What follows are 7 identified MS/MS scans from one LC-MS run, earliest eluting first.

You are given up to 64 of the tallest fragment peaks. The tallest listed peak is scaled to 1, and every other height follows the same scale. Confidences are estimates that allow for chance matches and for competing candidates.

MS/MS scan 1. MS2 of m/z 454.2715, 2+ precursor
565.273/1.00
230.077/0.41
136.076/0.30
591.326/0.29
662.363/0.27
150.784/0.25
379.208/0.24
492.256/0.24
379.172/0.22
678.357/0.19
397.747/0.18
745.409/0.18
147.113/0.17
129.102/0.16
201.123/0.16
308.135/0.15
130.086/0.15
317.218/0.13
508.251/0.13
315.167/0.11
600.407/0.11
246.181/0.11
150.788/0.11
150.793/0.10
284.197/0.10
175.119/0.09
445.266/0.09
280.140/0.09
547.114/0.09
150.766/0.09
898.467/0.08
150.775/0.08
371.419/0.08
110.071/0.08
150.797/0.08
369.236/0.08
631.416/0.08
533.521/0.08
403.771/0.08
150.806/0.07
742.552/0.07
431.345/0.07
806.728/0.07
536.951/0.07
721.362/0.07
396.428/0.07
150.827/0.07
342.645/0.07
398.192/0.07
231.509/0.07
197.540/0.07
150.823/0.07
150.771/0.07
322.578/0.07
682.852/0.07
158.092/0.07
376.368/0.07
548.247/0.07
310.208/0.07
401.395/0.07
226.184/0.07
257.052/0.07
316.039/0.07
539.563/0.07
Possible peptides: {"(ac)-AGHALVAVK": "confident, 99%"}
Calculated monoisotopic mass: 906.5287 Da; Source protein: acylphosphatase (CHLRE_12g541850v5, A0A2K3D6U7); Taxon: Chlamydomonas reinhardtii
Assigned peaks:
565.273/1.00 "n/a"
230.077/0.41 "n/a"
136.076/0.30 "n/a"
591.326/0.29 "b6"
662.363/0.27 "b7"
150.784/0.25 "n/a"
379.208/0.24 "GHAL internal"
492.256/0.24 "b5"
379.172/0.22 "b4"
678.357/0.19 "n/a"
397.747/0.18 "y8 2+"
745.409/0.18 "n/a"
147.113/0.17 "y1"
129.102/0.16 "y1-H2O"
201.123/0.16 "n/a"
308.135/0.15 "b3"
130.086/0.15 "y1-NH3"
317.218/0.13 "y3"
508.251/0.13 "n/a"
315.167/0.11 "n/a"
600.407/0.11 "y6"
246.181/0.11 "y2"
150.788/0.11 "n/a"
150.793/0.10 "n/a"
284.197/0.10 "ALV internal"
175.119/0.09 "n/a"
445.266/0.09 "p-H2O 2+"
280.140/0.09 "a3"
547.114/0.09 "n/a"
150.766/0.09 "n/a"
898.467/0.08 "n/a"
150.775/0.08 "n/a"
371.419/0.08 "n/a"
110.071/0.08 "H immonium"
150.797/0.08 "n/a"
369.236/0.08 "y7 2+"
631.416/0.08 "n/a"
533.521/0.08 "n/a"
403.771/0.08 "n/a"
150.806/0.07 "n/a"
742.552/0.07 "n/a"
431.345/0.07 "n/a"
806.728/0.07 "n/a"
536.951/0.07 "n/a"
721.362/0.07 "n/a"
396.428/0.07 "n/a"
150.827/0.07 "n/a"
342.645/0.07 "n/a"
398.192/0.07 "n/a"
231.509/0.07 "n/a"
197.540/0.07 "n/a"
150.823/0.07 "n/a"
150.771/0.07 "n/a"
322.578/0.07 "n/a"
682.852/0.07 "n/a"
158.092/0.07 "n/a"
376.368/0.07 "n/a"
548.247/0.07 "n/a"
310.208/0.07 "n/a"
401.395/0.07 "n/a"
226.184/0.07 "n/a"
257.052/0.07 "n/a"
316.039/0.07 "n/a"
539.563/0.07 "n/a"

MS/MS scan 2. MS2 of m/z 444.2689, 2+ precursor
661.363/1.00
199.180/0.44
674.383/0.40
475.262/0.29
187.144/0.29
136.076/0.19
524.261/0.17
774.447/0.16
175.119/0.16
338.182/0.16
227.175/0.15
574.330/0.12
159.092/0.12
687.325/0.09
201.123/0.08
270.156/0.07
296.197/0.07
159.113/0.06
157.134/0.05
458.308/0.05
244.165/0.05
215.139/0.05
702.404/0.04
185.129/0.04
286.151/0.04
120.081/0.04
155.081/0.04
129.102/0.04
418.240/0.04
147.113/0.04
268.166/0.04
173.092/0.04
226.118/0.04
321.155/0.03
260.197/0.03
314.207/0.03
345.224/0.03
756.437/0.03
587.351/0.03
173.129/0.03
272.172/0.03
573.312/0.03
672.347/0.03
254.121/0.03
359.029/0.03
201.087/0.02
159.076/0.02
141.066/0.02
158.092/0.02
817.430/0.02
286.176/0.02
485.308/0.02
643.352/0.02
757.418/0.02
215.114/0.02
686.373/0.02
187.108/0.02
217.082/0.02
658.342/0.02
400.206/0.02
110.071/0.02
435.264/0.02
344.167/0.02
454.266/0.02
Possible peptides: {"ILSVGSVGR": "confident, 99%"}
Calculated monoisotopic mass: 886.5236 Da; Source protein: Nucleoside phosphorylase domain-containing protein (CHLRE_08g363300v5, A0A2K3DGN8); Taxon: Chlamydomonas reinhardtii
Assigned peaks:
661.363/1.00 "y7"
199.180/0.44 "a2"
674.383/0.40 "n/a"
475.262/0.29 "y5"
187.144/0.29 "n/a"
136.076/0.19 "n/a"
524.261/0.17 "n/a"
774.447/0.16 "y8"
175.119/0.16 "y1"
338.182/0.16 "n/a"
227.175/0.15 "b2"
574.330/0.12 "y6"
159.092/0.12 "n/a"
687.325/0.09 "n/a"
201.123/0.08 "LS internal"
270.156/0.07 "n/a"
296.197/0.07 "b3-H2O"
159.113/0.06 "SV-CO internal"
157.134/0.05 "n/a"
458.308/0.05 "n/a"
244.165/0.05 "n/a"
215.139/0.05 "n/a"
702.404/0.04 "n/a"
185.129/0.04 "n/a"
286.151/0.04 "n/a"
120.081/0.04 "n/a"
155.081/0.04 "n/a"
129.102/0.04 "n/a"
418.240/0.04 "y4"
147.113/0.04 "n/a"
268.166/0.04 "n/a"
173.092/0.04 "n/a"
226.118/0.04 "n/a"
321.155/0.03 "n/a"
260.197/0.03 "n/a"
314.207/0.03 "b3"
345.224/0.03 "n/a"
756.437/0.03 "y8-H2O"
587.351/0.03 "n/a"
173.129/0.03 "LS-CO internal"
272.172/0.03 "n/a"
573.312/0.03 "n/a"
672.347/0.03 "n/a"
254.121/0.03 "n/a"
359.029/0.03 "n/a"
201.087/0.02 "n/a"
159.076/0.02 "n/a"
141.066/0.02 "n/a"
158.092/0.02 "y1-NH3"
817.430/0.02 "n/a"
286.176/0.02 "n/a"
485.308/0.02 "n/a"
643.352/0.02 "y7-H2O"
757.418/0.02 "y8-NH3"
215.114/0.02 "y2-NH3"
686.373/0.02 "n/a"
187.108/0.02 "SV internal"
217.082/0.02 "n/a"
658.342/0.02 "n/a"
400.206/0.02 "n/a"
110.071/0.02 "n/a"
435.264/0.02 "p-H2O 2+"
344.167/0.02 "n/a"
454.266/0.02 "n/a"

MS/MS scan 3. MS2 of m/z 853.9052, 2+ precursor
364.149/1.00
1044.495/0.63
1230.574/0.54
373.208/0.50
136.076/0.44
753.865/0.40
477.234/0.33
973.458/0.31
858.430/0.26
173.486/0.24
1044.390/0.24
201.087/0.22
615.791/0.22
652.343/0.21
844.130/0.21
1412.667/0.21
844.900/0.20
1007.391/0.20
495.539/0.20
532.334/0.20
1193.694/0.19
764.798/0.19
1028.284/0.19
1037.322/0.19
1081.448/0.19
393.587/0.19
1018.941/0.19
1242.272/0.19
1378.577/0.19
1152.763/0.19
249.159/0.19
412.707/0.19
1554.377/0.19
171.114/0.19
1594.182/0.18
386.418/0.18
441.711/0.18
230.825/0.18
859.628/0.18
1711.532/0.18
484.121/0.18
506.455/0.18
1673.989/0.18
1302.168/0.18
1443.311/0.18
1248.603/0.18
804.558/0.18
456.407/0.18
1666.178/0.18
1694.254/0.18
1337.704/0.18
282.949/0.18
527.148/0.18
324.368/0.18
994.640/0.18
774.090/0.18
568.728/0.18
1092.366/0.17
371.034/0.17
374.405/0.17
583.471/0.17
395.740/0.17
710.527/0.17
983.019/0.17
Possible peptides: {"AEYIWADGNEGKPEK": "confident, 99%"}
Calculated monoisotopic mass: 1705.7948 Da
Assigned peaks:
364.149/1.00 "b3"
1044.495/0.63 "y10"
1230.574/0.54 "y11"
373.208/0.50 "y3"
136.076/0.44 "Y immonium"
753.865/0.40 "y13 2+"
477.234/0.33 "b4"
973.458/0.31 "y9"
858.430/0.26 "y8"
173.486/0.24 "n/a"
1044.390/0.24 "n/a"
201.087/0.22 "b2"
615.791/0.22 "y11 2+"
652.343/0.21 "n/a"
844.130/0.21 "n/a"
1412.667/0.21 "n/a"
844.900/0.20 "p-H2O 2+"
1007.391/0.20 "n/a"
495.539/0.20 "n/a"
532.334/0.20 "n/a"
1193.694/0.19 "n/a"
764.798/0.19 "n/a"
1028.284/0.19 "n/a"
1037.322/0.19 "n/a"
1081.448/0.19 "n/a"
393.587/0.19 "n/a"
1018.941/0.19 "n/a"
1242.272/0.19 "n/a"
1378.577/0.19 "n/a"
1152.763/0.19 "n/a"
249.159/0.19 "n/a"
412.707/0.19 "n/a"
1554.377/0.19 "n/a"
171.114/0.19 "n/a"
1594.182/0.18 "n/a"
386.418/0.18 "n/a"
441.711/0.18 "n/a"
230.825/0.18 "n/a"
859.628/0.18 "n/a"
1711.532/0.18 "n/a"
484.121/0.18 "n/a"
506.455/0.18 "n/a"
1673.989/0.18 "n/a"
1302.168/0.18 "n/a"
1443.311/0.18 "n/a"
1248.603/0.18 "n/a"
804.558/0.18 "n/a"
456.407/0.18 "n/a"
1666.178/0.18 "n/a"
1694.254/0.18 "n/a"
1337.704/0.18 "n/a"
282.949/0.18 "n/a"
527.148/0.18 "n/a"
324.368/0.18 "n/a"
994.640/0.18 "n/a"
774.090/0.18 "n/a"
568.728/0.18 "n/a"
1092.366/0.17 "n/a"
371.034/0.17 "n/a"
374.405/0.17 "n/a"
583.471/0.17 "n/a"
395.740/0.17 "n/a"
710.527/0.17 "n/a"
983.019/0.17 "n/a"

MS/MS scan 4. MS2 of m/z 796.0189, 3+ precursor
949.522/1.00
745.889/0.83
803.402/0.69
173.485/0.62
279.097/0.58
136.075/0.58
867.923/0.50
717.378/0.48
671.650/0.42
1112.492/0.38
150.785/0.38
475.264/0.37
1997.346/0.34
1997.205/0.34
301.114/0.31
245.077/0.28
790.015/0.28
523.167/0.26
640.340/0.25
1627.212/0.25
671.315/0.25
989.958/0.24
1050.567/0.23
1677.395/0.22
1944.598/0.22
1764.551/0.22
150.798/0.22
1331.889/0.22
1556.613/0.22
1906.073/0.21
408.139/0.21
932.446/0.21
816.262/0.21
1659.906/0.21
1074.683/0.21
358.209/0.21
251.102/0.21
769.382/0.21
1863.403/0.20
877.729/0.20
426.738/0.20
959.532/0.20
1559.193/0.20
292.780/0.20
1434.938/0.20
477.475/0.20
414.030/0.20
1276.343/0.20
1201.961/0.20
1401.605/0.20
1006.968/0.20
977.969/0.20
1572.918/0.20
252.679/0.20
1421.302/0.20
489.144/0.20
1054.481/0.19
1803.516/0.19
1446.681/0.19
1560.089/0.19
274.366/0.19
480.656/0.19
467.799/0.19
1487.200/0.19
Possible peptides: {"YDEDEEDGPGGTATPHEGLQLR": "confident, 99%"}
Calculated monoisotopic mass: 2385.0357 Da; Source protein: PPM-type phosphatase domain-containing protein (CHLRE_03g201400v5, A0A2K3DZC7); Taxon: Chlamydomonas reinhardtii
Assigned peaks:
949.522/1.00 "y8"
745.889/0.83 "y15 2+"
803.402/0.69 "y16 2+"
173.485/0.62 "n/a"
279.097/0.58 "b2"
136.075/0.58 "Y immonium"
867.923/0.50 "y17 2+"
717.378/0.48 "y14 2+"
671.650/0.42 "n/a"
1112.492/0.38 "n/a"
150.785/0.38 "n/a"
475.264/0.37 "y8 2+"
1997.346/0.34 "n/a"
1997.205/0.34 "n/a"
301.114/0.31 "n/a"
245.077/0.28 "DE internal"
790.015/0.28 "p-H2O 3+"
523.167/0.26 "b4"
640.340/0.25 "y12 2+"
1627.212/0.25 "n/a"
671.315/0.25 "n/a"
989.958/0.24 "y19 2+"
1050.567/0.23 "y9"
1677.395/0.22 "n/a"
1944.598/0.22 "n/a"
1764.551/0.22 "n/a"
150.798/0.22 "n/a"
1331.889/0.22 "n/a"
1556.613/0.22 "n/a"
1906.073/0.21 "n/a"
408.139/0.21 "b3"
932.446/0.21 "y18 2+"
816.262/0.21 "n/a"
1659.906/0.21 "n/a"
1074.683/0.21 "n/a"
358.209/0.21 "y6 2+"
251.102/0.21 "a2"
769.382/0.21 "n/a"
1863.403/0.20 "n/a"
877.729/0.20 "n/a"
426.738/0.20 "y7 2+"
959.532/0.20 "n/a"
1559.193/0.20 "n/a"
292.780/0.20 "n/a"
1434.938/0.20 "n/a"
477.475/0.20 "n/a"
414.030/0.20 "n/a"
1276.343/0.20 "n/a"
1201.961/0.20 "n/a"
1401.605/0.20 "n/a"
1006.968/0.20 "n/a"
977.969/0.20 "n/a"
1572.918/0.20 "n/a"
252.679/0.20 "n/a"
1421.302/0.20 "n/a"
489.144/0.20 "DEDE internal"
1054.481/0.19 "y20 2+"
1803.516/0.19 "n/a"
1446.681/0.19 "n/a"
1560.089/0.19 "n/a"
274.366/0.19 "n/a"
480.656/0.19 "n/a"
467.799/0.19 "n/a"
1487.200/0.19 "n/a"

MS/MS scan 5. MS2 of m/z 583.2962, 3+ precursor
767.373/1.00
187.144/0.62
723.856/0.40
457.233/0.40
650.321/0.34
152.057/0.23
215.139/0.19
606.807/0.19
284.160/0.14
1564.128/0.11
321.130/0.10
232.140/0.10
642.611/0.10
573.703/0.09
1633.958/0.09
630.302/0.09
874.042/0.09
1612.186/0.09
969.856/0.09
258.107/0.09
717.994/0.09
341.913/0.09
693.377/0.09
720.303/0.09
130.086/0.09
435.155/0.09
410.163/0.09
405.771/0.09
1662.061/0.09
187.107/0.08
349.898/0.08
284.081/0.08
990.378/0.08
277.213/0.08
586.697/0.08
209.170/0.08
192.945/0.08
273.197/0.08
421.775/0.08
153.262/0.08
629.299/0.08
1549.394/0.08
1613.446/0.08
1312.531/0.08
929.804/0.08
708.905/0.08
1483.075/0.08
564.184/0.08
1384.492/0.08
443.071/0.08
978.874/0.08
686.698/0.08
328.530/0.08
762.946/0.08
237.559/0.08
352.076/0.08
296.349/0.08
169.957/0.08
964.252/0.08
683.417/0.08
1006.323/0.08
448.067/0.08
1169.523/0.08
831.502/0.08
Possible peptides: {"TLSFSIADGARPGNEGR": "probable, 90%"}
Calculated monoisotopic mass: 1746.8649 Da; Source protein: Alanine--tRNA ligase (CHLRE_02g143200v5, A0A2K3E3Y9); Taxon: Chlamydomonas reinhardtii
Assigned peaks:
767.373/1.00 "y15 2+"
187.144/0.62 "a2"
723.856/0.40 "y14 2+"
457.233/0.40 "y9 2+"
650.321/0.34 "y13 2+"
152.057/0.23 "n/a"
215.139/0.19 "b2"
606.807/0.19 "y12 2+"
284.160/0.14 "b3-H2O"
1564.128/0.11 "n/a"
321.130/0.10 "n/a"
232.140/0.10 "y2"
642.611/0.10 "n/a"
573.703/0.09 "n/a"
1633.958/0.09 "n/a"
630.302/0.09 "n/a"
874.042/0.09 "n/a"
1612.186/0.09 "n/a"
969.856/0.09 "n/a"
258.107/0.09 "n/a"
717.994/0.09 "n/a"
341.913/0.09 "n/a"
693.377/0.09 "n/a"
720.303/0.09 "n/a"
130.086/0.09 "n/a"
435.155/0.09 "n/a"
410.163/0.09 "n/a"
405.771/0.09 "n/a"
1662.061/0.09 "n/a"
187.107/0.08 "n/a"
349.898/0.08 "n/a"
284.081/0.08 "n/a"
990.378/0.08 "n/a"
277.213/0.08 "n/a"
586.697/0.08 "n/a"
209.170/0.08 "n/a"
192.945/0.08 "n/a"
273.197/0.08 "n/a"
421.775/0.08 "n/a"
153.262/0.08 "n/a"
629.299/0.08 "y6"
1549.394/0.08 "n/a"
1613.446/0.08 "n/a"
1312.531/0.08 "n/a"
929.804/0.08 "n/a"
708.905/0.08 "n/a"
1483.075/0.08 "n/a"
564.184/0.08 "n/a"
1384.492/0.08 "n/a"
443.071/0.08 "n/a"
978.874/0.08 "n/a"
686.698/0.08 "n/a"
328.530/0.08 "n/a"
762.946/0.08 "n/a"
237.559/0.08 "n/a"
352.076/0.08 "n/a"
296.349/0.08 "n/a"
169.957/0.08 "n/a"
964.252/0.08 "n/a"
683.417/0.08 "n/a"
1006.323/0.08 "n/a"
448.067/0.08 "n/a"
1169.523/0.08 "n/a"
831.502/0.08 "n/a"

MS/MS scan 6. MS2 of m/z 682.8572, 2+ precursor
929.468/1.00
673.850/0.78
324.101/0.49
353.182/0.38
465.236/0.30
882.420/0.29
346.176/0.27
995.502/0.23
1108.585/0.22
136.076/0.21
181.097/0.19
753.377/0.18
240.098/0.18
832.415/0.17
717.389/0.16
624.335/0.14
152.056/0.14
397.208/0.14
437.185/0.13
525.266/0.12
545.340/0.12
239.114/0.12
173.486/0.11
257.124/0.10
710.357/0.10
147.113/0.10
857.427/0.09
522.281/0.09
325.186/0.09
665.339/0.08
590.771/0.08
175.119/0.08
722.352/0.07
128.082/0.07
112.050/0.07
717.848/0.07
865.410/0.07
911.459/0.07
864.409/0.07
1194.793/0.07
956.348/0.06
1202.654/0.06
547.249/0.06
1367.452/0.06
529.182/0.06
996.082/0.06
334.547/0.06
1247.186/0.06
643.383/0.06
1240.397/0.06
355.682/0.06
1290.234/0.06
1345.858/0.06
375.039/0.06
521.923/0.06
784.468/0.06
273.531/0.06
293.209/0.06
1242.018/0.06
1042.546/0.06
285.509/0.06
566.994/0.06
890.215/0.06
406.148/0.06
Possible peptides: {"QQLLEEVQSYK": "confident, 99%"}
Calculated monoisotopic mass: 1363.6983 Da
Assigned peaks:
929.468/1.00 "n/a"
673.850/0.78 "p-H2O 2+"
324.101/0.49 "n/a"
353.182/0.38 "b3-NH3"
465.236/0.30 "n/a"
882.420/0.29 "y7"
346.176/0.27 "n/a"
995.502/0.23 "y8"
1108.585/0.22 "y9"
136.076/0.21 "Y immonium"
181.097/0.19 "n/a"
753.377/0.18 "y6"
240.098/0.18 "b2-NH3"
832.415/0.17 "n/a"
717.389/0.16 "n/a"
624.335/0.14 "y5"
152.056/0.14 "n/a"
397.208/0.14 "y3"
437.185/0.13 "n/a"
525.266/0.12 "y4"
545.340/0.12 "n/a"
239.114/0.12 "b2-H2O"
173.486/0.11 "n/a"
257.124/0.10 "b2"
710.357/0.10 "n/a"
147.113/0.10 "y1"
857.427/0.09 "n/a"
522.281/0.09 "n/a"
325.186/0.09 "n/a"
665.339/0.08 "n/a"
590.771/0.08 "n/a"
175.119/0.08 "n/a"
722.352/0.07 "n/a"
128.082/0.07 "n/a"
112.050/0.07 "n/a"
717.848/0.07 "n/a"
865.410/0.07 "y7-H2O isotope"
911.459/0.07 "n/a"
864.409/0.07 "y7-H2O"
1194.793/0.07 "n/a"
956.348/0.06 "n/a"
1202.654/0.06 "n/a"
547.249/0.06 "n/a"
1367.452/0.06 "n/a"
529.182/0.06 "n/a"
996.082/0.06 "n/a"
334.547/0.06 "n/a"
1247.186/0.06 "n/a"
643.383/0.06 "n/a"
1240.397/0.06 "n/a"
355.682/0.06 "n/a"
1290.234/0.06 "n/a"
1345.858/0.06 "n/a"
375.039/0.06 "n/a"
521.923/0.06 "n/a"
784.468/0.06 "n/a"
273.531/0.06 "n/a"
293.209/0.06 "n/a"
1242.018/0.06 "n/a"
1042.546/0.06 "n/a"
285.509/0.06 "n/a"
566.994/0.06 "n/a"
890.215/0.06 "n/a"
406.148/0.06 "n/a"

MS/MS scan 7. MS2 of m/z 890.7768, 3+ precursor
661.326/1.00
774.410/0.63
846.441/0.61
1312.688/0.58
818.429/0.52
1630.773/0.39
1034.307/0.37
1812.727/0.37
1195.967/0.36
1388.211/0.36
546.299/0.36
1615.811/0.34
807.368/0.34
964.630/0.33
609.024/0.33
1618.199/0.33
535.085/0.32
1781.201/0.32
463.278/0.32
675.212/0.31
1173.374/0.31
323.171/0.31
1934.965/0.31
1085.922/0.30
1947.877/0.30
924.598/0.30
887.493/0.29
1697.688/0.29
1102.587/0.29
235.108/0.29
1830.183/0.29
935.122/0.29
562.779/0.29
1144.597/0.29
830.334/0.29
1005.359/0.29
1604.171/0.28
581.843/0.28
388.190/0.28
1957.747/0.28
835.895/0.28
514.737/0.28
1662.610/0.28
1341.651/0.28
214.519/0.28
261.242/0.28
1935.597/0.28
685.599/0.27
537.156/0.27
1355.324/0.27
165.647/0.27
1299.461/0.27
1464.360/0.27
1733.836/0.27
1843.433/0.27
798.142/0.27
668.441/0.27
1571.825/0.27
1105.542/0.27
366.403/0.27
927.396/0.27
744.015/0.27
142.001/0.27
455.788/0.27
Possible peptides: {"SFQPEAFTAGPGPAPADAALLDAAQTR": "probable, 90%"}
Calculated monoisotopic mass: 2669.3085 Da; Source protein: Aminoacyl-transfer RNA synthetases class-II family profile domain-containing protein (CHLRE_02g142352v5, A0A2K3E417); Taxon: Chlamydomonas reinhardtii
Assigned peaks:
661.326/1.00 "y6"
774.410/0.63 "y7"
846.441/0.61 "y18 2+"
1312.688/0.58 "y13"
818.429/0.52 "n/a"
1630.773/0.39 "n/a"
1034.307/0.37 "n/a"
1812.727/0.37 "n/a"
1195.967/0.36 "n/a"
1388.211/0.36 "n/a"
546.299/0.36 "y5"
1615.811/0.34 "n/a"
807.368/0.34 "b7"
964.630/0.33 "n/a"
609.024/0.33 "n/a"
1618.199/0.33 "n/a"
535.085/0.32 "n/a"
1781.201/0.32 "n/a"
463.278/0.32 "n/a"
675.212/0.31 "n/a"
1173.374/0.31 "n/a"
323.171/0.31 "PGPA internal"
1934.965/0.31 "n/a"
1085.922/0.30 "n/a"
1947.877/0.30 "n/a"
924.598/0.30 "n/a"
887.493/0.29 "y8"
1697.688/0.29 "n/a"
1102.587/0.29 "n/a"
235.108/0.29 "b2"
1830.183/0.29 "n/a"
935.122/0.29 "n/a"
562.779/0.29 "n/a"
1144.597/0.29 "y11"
830.334/0.29 "n/a"
1005.359/0.29 "n/a"
1604.171/0.28 "n/a"
581.843/0.28 "n/a"
388.190/0.28 "n/a"
1957.747/0.28 "n/a"
835.895/0.28 "n/a"
514.737/0.28 "n/a"
1662.610/0.28 "n/a"
1341.651/0.28 "n/a"
214.519/0.28 "n/a"
261.242/0.28 "n/a"
1935.597/0.28 "n/a"
685.599/0.27 "n/a"
537.156/0.27 "n/a"
1355.324/0.27 "n/a"
165.647/0.27 "n/a"
1299.461/0.27 "n/a"
1464.360/0.27 "n/a"
1733.836/0.27 "n/a"
1843.433/0.27 "n/a"
798.142/0.27 "n/a"
668.441/0.27 "n/a"
1571.825/0.27 "n/a"
1105.542/0.27 "n/a"
366.403/0.27 "n/a"
927.396/0.27 "n/a"
744.015/0.27 "n/a"
142.001/0.27 "n/a"
455.788/0.27 "n/a"

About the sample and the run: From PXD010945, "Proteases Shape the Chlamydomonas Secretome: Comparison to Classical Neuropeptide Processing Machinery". The analysed material came from Chlamydomonas reinhardtii. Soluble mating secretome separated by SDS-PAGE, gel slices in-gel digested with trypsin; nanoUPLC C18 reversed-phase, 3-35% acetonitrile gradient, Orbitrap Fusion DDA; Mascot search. Experimental condition: material: soluble secretome of mating gametes; extract: SDS-PAGE gel slice, tryptic digest. The protein sample was treated with trypsin for digestion. Measured on Orbitrap Fusion.